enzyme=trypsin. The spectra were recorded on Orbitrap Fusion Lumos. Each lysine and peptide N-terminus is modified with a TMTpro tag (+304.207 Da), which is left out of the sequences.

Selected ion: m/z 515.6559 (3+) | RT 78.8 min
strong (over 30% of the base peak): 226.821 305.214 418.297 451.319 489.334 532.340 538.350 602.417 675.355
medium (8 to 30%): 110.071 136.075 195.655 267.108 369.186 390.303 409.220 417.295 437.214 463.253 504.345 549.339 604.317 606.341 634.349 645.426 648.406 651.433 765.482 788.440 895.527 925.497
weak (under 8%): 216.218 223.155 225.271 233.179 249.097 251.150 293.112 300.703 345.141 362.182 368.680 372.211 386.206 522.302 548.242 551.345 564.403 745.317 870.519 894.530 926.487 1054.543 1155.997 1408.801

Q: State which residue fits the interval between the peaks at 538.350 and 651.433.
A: The observed gap, 113.083, agrees with the residue mass of leucine or isoleucine (L/I), 113.084.

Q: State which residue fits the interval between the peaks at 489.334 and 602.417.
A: Gap 113.083: leucine or isoleucine (L/I), residue mass 113.084.

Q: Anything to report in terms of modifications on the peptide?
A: No, nothing to report.

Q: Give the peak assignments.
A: 418.297 b1; 602.417 b3; 451.319 y1; 305.214 tag ion; 489.334 b2; 538.350 y2; 136.075 imm(Y); 390.303 a1; 765.482 b4; 651.433 y3; 894.530 b5

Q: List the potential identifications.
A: IALYELSK
Confidence: 99%

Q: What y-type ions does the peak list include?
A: y1, y2 and y3.

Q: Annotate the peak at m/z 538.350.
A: It is y2 at m/z 538.350: the last 2 residues (SK), charge 1+.

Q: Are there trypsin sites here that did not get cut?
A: There are none.